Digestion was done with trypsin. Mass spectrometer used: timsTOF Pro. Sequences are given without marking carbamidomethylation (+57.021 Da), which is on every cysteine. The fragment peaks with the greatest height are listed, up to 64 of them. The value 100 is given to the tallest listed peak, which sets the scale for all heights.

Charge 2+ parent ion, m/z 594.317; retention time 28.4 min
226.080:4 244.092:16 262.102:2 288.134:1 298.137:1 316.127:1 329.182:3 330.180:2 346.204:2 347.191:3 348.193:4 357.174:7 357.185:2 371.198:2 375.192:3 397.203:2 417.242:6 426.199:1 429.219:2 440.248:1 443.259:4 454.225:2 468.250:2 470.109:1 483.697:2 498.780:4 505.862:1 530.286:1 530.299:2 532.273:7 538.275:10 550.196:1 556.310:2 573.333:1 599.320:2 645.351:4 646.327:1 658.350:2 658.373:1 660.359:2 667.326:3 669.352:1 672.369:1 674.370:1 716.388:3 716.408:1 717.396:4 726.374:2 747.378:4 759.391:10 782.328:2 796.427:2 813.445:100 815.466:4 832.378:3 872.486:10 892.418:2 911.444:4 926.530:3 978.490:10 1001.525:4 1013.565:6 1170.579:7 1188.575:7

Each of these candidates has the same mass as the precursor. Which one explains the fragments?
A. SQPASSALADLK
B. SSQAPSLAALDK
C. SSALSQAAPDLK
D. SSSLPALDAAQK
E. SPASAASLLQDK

D

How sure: 99%
Ions assigned: y8 = 813.445, b3-H2O = 244.092, y5 = 532.273, b4-H2O = 357.174, y10 = 1013.565, y4 = 417.242, y6 = 645.351, y10-NH3^2 = 498.780, a4 = 347.191, y3-NH3 = 329.182, b4 = 375.192, y7 = 716.388, y9 = 926.530, b3 = 262.102, y3 = 346.204, b5-H2O = 454.225, y8-NH3 = 796.427